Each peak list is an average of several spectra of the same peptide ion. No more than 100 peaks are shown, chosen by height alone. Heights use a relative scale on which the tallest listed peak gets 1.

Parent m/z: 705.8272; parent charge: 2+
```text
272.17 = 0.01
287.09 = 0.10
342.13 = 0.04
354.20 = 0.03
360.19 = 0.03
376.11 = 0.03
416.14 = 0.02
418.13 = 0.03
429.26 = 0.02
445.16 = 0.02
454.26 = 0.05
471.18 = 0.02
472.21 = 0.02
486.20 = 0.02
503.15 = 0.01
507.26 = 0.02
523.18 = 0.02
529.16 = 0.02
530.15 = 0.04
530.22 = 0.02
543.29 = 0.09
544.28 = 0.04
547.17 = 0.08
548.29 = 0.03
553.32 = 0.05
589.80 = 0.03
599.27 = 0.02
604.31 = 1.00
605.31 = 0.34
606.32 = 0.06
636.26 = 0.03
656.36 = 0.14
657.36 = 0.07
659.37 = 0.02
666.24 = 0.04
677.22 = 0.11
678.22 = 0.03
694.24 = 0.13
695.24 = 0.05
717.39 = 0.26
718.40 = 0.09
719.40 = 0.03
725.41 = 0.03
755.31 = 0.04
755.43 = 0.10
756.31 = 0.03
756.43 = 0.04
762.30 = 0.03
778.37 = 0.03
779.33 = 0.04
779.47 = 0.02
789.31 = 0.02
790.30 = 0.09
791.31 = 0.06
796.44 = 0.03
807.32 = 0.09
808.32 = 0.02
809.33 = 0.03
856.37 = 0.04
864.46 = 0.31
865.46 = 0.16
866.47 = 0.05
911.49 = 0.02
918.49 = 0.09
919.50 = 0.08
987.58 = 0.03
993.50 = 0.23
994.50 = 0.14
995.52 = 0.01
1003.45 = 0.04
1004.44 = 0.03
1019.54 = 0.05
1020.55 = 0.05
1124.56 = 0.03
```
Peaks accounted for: 360.19: y4, 507.26: y5, 604.31: y6, 717.39: y7, 864.46: y8, 993.50: y9, 287.09: b3, 418.13: b4, 547.17: b5, 694.24: b6, 807.32: b7, 529.16: b5-H2O, 530.15: b5-NH3, 677.22: b6-NH3, 789.31: b7-H2O, 790.30: b7-NH3, 666.24: a6, 779.33: a7, 376.11: internal DME, 523.18: internal DMEF, 605.31: y6 isotope, 606.32: y6 2nd isotope, 678.22: b6-NH3 isotope, 695.24: b6 isotope, 718.40: y7 isotope, 719.40: y7 2nd isotope, 791.31: b7-NH3 isotope, 808.32: b7 isotope, 865.46: y8 isotope, 866.47: y8 2nd isotope, 994.50: y9 isotope
Best match: GNDMEFIPFGAGR
Probability: 99%
Formula: C62H91N17O19S
Theoretical neutral mass: 1409.6398 Da
Order not fixed by the main ion series: G1-D3, G10-R13

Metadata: The sample analysed here came from Zea mays. Fragmented by CID.